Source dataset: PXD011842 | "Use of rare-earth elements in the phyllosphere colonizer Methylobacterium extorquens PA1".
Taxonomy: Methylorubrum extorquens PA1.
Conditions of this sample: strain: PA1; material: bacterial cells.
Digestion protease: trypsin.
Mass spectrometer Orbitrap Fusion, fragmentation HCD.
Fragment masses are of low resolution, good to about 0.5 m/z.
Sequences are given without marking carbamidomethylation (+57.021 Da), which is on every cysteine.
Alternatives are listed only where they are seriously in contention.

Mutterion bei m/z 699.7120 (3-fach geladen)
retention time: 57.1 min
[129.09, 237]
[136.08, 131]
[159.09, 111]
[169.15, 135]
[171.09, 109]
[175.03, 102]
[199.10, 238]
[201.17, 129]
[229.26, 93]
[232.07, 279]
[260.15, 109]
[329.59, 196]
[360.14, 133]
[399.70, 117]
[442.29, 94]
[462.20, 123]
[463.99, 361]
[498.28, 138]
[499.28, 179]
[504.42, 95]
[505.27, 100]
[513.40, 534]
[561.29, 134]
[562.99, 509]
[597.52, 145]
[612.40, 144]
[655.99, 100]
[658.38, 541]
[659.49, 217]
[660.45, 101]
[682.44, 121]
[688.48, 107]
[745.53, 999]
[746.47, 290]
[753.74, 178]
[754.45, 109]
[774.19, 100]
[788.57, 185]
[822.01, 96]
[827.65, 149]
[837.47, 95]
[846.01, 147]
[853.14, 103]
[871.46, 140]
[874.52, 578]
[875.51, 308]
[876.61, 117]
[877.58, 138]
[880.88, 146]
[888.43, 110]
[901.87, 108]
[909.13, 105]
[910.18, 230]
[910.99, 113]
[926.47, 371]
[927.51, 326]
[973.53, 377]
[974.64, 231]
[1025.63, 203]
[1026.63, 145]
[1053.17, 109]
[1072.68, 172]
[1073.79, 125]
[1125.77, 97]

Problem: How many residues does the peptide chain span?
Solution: Residues: 20.

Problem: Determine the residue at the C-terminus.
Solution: Arginine (R).

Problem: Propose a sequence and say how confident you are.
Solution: ASSNKPELVVVVESPVSEAR (near certain)

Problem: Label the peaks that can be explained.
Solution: b2 at 159.09, b4 at 360.14, y4 at 462.20, b9²⁺ at 463.99, b10-H2O²⁺ at 504.42, b10²⁺ at 513.40, y5 at 561.29, b11²⁺ at 562.99, b12²⁺ at 612.40, y6 at 658.38, y6 iso1 at 659.49, y7 at 745.53, y7 iso1 at 746.47, b8 at 827.65, b17-H2O²⁺ at 853.14, y8 at 874.52, y8 iso1 at 875.51, y9 at 973.53, y9 iso1 at 974.64, b10 at 1025.63, b10 iso1 at 1026.63, y10 at 1072.68, y10 iso1 at 1073.79

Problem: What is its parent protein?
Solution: Phosphomannomutase/phosphoglucomutase (KEC54_23145, A0AAX3WEF5), residues 463 to 482; the same sequence is also encoded elsewhere (other genes: 2).